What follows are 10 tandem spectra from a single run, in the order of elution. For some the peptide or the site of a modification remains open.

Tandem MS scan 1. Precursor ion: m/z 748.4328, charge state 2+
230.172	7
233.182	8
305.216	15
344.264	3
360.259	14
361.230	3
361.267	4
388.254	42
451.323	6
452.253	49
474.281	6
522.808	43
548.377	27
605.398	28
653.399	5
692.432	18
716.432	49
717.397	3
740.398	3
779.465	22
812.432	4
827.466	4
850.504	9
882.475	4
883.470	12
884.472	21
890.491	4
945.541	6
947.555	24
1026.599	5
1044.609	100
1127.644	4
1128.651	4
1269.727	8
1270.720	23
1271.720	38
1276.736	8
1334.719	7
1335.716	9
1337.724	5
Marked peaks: {"451.323": "y1 +K[TMTpro]", "548.377": "y2 +P", "605.398": "y3 +G", "692.432": "y4 +S", "779.465": "y5 +S", "850.504": "y6 +A", "947.555": "y7 +P", "474.281": "y7^2", "1044.609": "y8 +P", "522.808": "y8^2", "452.253": "b1 +[TMTpro]-M[Oxidation]", "717.397": "b4 +PPA", "1026.599": "y8-18", "653.399": "b4-64", "827.466": "b6-64", "716.432": "prec-64^2", "305.216": "cleaved tag"}
Ranking:
1. [TMTpro]-M[Oxidation]PPASSGPK[TMTpro]	99%
Formula: C53[13C]14H112N12[15N]4O19S
Backbone bonds with an ion: 8 of 8
Protein match: Protein piccolo (Pclo, Q9QYX7)
Protein positions: 1063-1071

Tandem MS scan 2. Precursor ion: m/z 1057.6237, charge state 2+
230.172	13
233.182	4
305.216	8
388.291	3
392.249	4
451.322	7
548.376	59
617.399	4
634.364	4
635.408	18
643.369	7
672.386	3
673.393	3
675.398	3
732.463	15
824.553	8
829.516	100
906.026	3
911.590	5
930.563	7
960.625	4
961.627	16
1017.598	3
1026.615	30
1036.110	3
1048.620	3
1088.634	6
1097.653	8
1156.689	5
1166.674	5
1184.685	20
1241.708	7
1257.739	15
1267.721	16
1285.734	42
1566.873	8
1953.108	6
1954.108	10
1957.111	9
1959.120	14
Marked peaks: {"451.322": "y1 +K[TMTpro]", "548.376": "y2 +P", "635.408": "y3 +S", "732.463": "y4 +P", "829.516": "y5 +P", "930.563": "y6 +T", "1017.598": "y7 +S", "1088.634": "y8 +A", "392.249": "b1 +[TMTpro]-S", "824.553": "b2 +K[TMTpro]", "911.590": "b3 +S", "1026.615": "b4 +D", "1097.653": "b5 +A", "1184.685": "b6 +S", "1285.734": "b7 +T", "643.369": "b7^2", "1566.873": "b10 +PPS", "617.399": "y3-18", "1166.674": "b6-18", "1267.721": "b7-18", "634.364": "b7-18^2", "1156.689": "a6", "1257.739": "a7", "1048.620": "prec-18^2", "305.216": "cleaved tag"}
Ranking:
1. [TMTpro]-SK[TMTpro]SDASTPPSPK[TMTpro]	99%
Formula: C74[13C]21H159N17[15N]6O29
Backbone bonds with an ion: 11 of 11
Protein match: Calnexin (Canx, P35564)
Protein positions: 47-58

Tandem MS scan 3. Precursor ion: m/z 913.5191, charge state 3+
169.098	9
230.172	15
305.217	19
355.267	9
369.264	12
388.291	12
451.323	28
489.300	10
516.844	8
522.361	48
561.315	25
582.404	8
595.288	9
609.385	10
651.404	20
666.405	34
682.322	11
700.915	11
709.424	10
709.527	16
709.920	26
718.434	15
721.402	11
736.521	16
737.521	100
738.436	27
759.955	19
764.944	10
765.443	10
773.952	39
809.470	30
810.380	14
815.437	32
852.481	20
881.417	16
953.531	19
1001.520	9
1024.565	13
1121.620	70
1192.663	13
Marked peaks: {"451.323": "y1 +K[TMTpro]", "522.361": "y2 +A", "651.404": "y3 +E", "738.436": "y4 +S", "852.481": "y5 +N", "953.531": "y6 +T", "1024.565": "y7 +A", "1121.620": "y8 +P", "561.315": "y8^2", "1192.663": "y9 +A", "1001.520": "y17^2", "737.521": "b1 +[TMTpro]-K[TMTpro]", "369.264": "b1^2", "516.844": "b4^2 +PPT", "609.385": "b6^2 +AN", "666.405": "b7^2 +N", "709.920": "b8^2 +S", "773.952": "b9^2 +Q", "809.470": "b10^2 +A", "700.915": "b8-18^2", "764.944": "b9-18^2", "765.443": "b9-17^2", "709.527": "a1", "169.098": "int AP", "595.288": "int PPTANN", "305.217": "cleaved tag"}
Ranking:
1. [TMTpro]-K[TMTpro]PPTANNSQAPATNSEAK[TMTpro]	99%
Formula: C99[13C]21H199N27[15N]6O38
Backbone bonds with an ion: 14 of 17
Protein match: Serine/threonine-protein kinase tousled-like 1 (Tlk1, Q8C0V0)
Protein positions: 350-367

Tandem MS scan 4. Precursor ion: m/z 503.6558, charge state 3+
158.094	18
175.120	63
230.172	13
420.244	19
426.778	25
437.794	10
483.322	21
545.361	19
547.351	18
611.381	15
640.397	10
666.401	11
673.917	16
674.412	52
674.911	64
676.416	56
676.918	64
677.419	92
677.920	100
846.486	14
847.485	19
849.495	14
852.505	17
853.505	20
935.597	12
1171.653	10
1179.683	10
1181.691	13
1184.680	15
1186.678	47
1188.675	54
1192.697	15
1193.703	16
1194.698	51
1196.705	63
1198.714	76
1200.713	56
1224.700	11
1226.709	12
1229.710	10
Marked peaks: {"175.120": "y1 +R", "545.361": "y6^2", "420.244": "b1 +[TMTpro]-D", "426.778": "b2^2 +K[TMTpro]", "483.322": "b3^2 +I", "547.351": "b4^2 +Q", "611.381": "b5^2 +Q", "158.094": "y1-17"}
Ranking:
1. [TMTpro]-DK[TMTpro]IQQLR	80%
2. [TMTpro]-DK[TMTpro]LQQLR	20%

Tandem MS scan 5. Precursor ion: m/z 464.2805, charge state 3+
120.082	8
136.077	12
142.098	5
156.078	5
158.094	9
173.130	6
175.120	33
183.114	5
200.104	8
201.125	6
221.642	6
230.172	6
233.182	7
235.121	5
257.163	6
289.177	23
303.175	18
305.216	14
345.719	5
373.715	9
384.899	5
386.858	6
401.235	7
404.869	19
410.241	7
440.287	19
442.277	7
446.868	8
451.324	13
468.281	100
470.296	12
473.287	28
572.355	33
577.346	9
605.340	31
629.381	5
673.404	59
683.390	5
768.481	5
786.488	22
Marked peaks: {"175.120": "y1 +R", "473.287": "y4 +AQV", "572.355": "y5 +V", "673.404": "y6 +T", "786.488": "y7 +L", "468.281": "b1 +[TMTpro]-Y", "605.340": "b2 +H", "303.175": "b2^2", "410.241": "b4^2 +LT", "158.094": "y1-17", "257.163": "y2-17", "768.481": "y7-18", "401.235": "b4-18^2", "440.287": "a1", "577.346": "a2", "173.130": "int TV-28", "183.114": "int TV-18", "200.104": "int AQ", "201.125": "int TV", "136.077": "Y immonium", "305.216": "cleaved tag"}
Ranking:
1. [TMTpro]-YHLTVAQVR	99%
Formula: C57[13C]7H104N16[15N]2O16
Backbone bonds with an ion: 6 of 8
Protein match: Glutamate carboxypeptidase 2 (Folh1, O35409)
Protein positions: 574-582

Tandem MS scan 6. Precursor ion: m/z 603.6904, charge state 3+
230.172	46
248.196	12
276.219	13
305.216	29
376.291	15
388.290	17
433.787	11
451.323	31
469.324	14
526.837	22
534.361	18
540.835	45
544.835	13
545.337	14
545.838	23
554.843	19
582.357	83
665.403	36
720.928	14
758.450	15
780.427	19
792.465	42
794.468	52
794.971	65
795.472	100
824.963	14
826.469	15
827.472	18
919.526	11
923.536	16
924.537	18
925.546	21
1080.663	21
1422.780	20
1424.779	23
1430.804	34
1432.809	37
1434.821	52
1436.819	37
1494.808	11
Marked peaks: {"451.323": "y1 +K[TMTpro]", "433.787": "b2^2 +[TMTpro]-K[TMTpro]E", "1080.663": "b4 +VD", "540.835": "b4^2", "665.403": "y3-64", "780.427": "y4-64", "582.357": "prec-64^3", "305.216": "cleaved tag"}
Ranking:
1. [TMTpro]-K[TMTpro]EVDM[Oxidation]MK[TMTpro]	80%
2. [TMTpro]-K[TMTpro]VEDM[Oxidation]MK[TMTpro]	10%

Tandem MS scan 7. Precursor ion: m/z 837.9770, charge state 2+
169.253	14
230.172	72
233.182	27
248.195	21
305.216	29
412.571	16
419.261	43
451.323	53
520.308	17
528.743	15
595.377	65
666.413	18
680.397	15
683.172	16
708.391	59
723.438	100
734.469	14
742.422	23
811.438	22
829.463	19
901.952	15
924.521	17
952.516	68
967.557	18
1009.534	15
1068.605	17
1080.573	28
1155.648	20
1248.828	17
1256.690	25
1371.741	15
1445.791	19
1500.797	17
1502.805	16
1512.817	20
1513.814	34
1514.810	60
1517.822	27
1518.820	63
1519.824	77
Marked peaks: {"451.323": "y1 +K[TMTpro]", "595.377": "y3 +GS", "666.413": "y4 +A", "723.438": "y5 +G", "967.557": "y7 +MI", "1068.605": "y8 +T", "1155.648": "y9 +S", "1256.690": "y10 +T", "419.261": "b1 +[TMTpro]-N", "520.308": "b2 +T", "708.391": "b4 +ST", "952.516": "b6 +MI", "1009.534": "b7 +G", "1080.573": "b8 +A", "680.397": "a4", "924.521": "a6", "829.463": "prec-17^2", "305.216": "cleaved tag"}
Ranking:
1. [TMTpro]-NTSTMIGAGSK[TMTpro]	99%
Formula: C58[13C]14H125N15[15N]4O23S
Backbone bonds with an ion: 8 of 10

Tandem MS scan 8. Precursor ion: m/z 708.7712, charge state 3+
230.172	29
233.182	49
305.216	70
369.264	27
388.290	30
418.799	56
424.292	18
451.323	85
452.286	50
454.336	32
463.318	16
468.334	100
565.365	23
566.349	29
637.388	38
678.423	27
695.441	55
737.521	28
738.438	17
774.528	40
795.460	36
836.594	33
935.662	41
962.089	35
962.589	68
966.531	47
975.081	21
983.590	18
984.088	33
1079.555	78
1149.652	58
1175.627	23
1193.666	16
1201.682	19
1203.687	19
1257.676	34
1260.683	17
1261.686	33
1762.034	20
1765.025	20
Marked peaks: {"451.323": "y1 +K[TMTpro]", "737.521": "b1 +[TMTpro]-K[TMTpro]", "369.264": "b1^2", "836.594": "b2 +V", "418.799": "b2^2", "305.216": "cleaved tag"}
Ranking:
1. [TMTpro]-K[TMTpro]VSVSATPGHTK[TMTpro]	70%
2. [TMTpro]-K[TMTpro]VVSSATPGHTK[TMTpro]	10%
3. another sequence or form	20%

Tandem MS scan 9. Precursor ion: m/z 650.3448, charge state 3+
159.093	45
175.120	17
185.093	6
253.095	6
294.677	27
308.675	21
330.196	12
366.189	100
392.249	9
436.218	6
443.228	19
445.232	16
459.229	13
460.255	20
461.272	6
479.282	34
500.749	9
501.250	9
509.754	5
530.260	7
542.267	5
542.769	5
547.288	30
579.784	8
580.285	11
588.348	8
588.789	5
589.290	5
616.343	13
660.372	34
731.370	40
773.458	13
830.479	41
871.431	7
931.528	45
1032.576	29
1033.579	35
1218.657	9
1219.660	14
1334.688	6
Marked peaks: {"175.120": "y1 +R", "460.255": "y4 +PST", "547.288": "y5 +S", "660.372": "y6 +L", "773.458": "y7 +L", "830.479": "y8 +G", "931.528": "y9 +T", "1032.576": "y10 +T", "1218.657": "y11 +W", "445.232": "y12^3 +D", "392.249": "b1 +[TMTpro]-S", "479.282": "b2 +S", "616.343": "b3 +H", "308.675": "b3^2", "731.370": "b4 +D", "366.189": "b4^2", "459.229": "b5^2 +W", "509.754": "b6^2 +T", "588.789": "b8^2 +TG", "443.228": "y4-17", "530.260": "y5-17", "461.272": "b2-18", "500.749": "b6-18^2", "579.784": "b8-18^2", "588.348": "a3", "185.093": "int SP", "253.095": "int HD", "159.093": "W immonium", "501.250": "b6-18^2+i", "580.285": "b8-18^2+i", "589.290": "b8^2+i", "1033.579": "y10+i"}
Ranking:
1. [TMTpro]-SSHDWTTGLLSPSTR	99%
Formula: C78[13C]7H134N22[15N]2O28
Backbone bonds with an ion: 12 of 14
Protein match: A-kinase anchor protein SPHKAP (Sphkap, Q6NSW3)
Protein positions: 1200-1214

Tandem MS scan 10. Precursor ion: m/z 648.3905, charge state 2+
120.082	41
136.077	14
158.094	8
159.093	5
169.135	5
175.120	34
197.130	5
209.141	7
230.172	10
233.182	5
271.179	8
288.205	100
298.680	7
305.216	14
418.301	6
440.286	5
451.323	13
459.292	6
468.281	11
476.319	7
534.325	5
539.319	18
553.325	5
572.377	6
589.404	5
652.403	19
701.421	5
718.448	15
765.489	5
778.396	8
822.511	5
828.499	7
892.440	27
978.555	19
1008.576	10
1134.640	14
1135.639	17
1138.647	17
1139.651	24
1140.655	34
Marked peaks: {"175.120": "y1 +R", "288.205": "y2 +L", "828.499": "y8", "468.281": "b1 +[TMTpro]-Y", "539.319": "b2 +A", "652.403": "b3 +I", "765.489": "b4 +I", "822.511": "b5 +G", "1008.576": "b7 +AD", "158.094": "y1-17", "271.179": "y2-17", "440.286": "a1", "136.077": "Y immonium", "305.216": "cleaved tag"}
Ranking:
1. [TMTpro]-YAIIGADLR	99%
Formula: C53[13C]7H99N13[15N]2O16
Backbone bonds with an ion: 7 of 8
Protein match: Leucine carboxyl methyltransferase 1 (Lcmt1, A2RTH5)
Protein positions: 163-171

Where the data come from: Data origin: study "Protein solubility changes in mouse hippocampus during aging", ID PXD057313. The sample derives from Mus musculus. Sample details: run type: fraction series; material: hippocampus; fraction: 6. Peptides were produced with trypsin as the protease. Mass spectrometer Orbitrap Exploris 480, fragmentation HCD.